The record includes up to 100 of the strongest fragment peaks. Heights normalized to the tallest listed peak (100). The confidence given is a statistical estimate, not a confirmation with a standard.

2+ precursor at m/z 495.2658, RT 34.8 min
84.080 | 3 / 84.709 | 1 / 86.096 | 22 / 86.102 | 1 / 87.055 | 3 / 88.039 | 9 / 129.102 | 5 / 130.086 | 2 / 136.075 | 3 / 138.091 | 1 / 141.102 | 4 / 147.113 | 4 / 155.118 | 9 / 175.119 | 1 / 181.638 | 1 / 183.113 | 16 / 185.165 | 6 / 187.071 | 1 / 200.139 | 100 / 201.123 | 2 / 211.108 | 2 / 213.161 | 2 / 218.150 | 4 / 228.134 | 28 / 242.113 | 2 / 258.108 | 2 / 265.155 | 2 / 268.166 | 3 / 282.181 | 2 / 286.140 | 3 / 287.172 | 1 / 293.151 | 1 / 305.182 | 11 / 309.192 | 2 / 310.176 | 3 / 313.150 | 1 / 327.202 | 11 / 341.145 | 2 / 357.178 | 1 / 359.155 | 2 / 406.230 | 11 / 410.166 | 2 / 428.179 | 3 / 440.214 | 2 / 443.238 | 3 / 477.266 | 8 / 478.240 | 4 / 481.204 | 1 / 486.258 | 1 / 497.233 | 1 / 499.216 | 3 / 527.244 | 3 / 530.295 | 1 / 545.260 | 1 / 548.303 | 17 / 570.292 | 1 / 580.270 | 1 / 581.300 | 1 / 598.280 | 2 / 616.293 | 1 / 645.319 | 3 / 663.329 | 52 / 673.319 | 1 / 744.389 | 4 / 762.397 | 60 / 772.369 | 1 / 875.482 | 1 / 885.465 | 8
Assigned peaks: 84.080 is imm. K-NH3; 86.096 is imm. L/I; 87.055 is a1; 88.039 is imm. D; 129.102 is y1-H2O; 130.086 is y1-NH3; 147.113 is y1; 185.165 is int LV-CO; 187.071 is int DA; 200.139 is a2; 201.123 is y2-NH3; 211.108 is b2-NH3; 213.161 is int LV; 218.150 is y2; 228.134 is b2; 258.108 is int DAA; 286.140 is int VDA; 287.172 is y3-H2O; 305.182 is y3; 309.192 is b3-H2O; 310.176 is b3-NH3; 327.202 is b3; 357.178 is int VDAA; 359.155 is int DAAT; 406.230 is y4; 477.266 is y5; 486.258 is precursor-H2O^2; 530.295 is y6-H2O; 548.303 is y6; 645.319 is y7-H2O; 663.329 is y7; 744.389 is y8-H2O; 762.397 is y8; 875.482 is y9
Matches:
* NLVDAATSAK [firm, 99%]
Modifications: none; Molecular formula: C41H72N12O16; Theoretical neutral mass: 988.5189 Da; Matched intensity: 81%; Cleavages seen: 9 of 9; Neutral mass: 988.517 Da

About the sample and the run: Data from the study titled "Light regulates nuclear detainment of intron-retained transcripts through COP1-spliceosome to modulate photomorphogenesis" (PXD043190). The sample analysed here came from Arabidopsis thaliana. The sample: genotype: DCS3 overexpression (HA tag); treatment: immunoprecipitation bait DCS3 (HA tag). Proteins were cut into peptides with trypsin. Fragmentation: HCD; instrument: Orbitrap Fusion.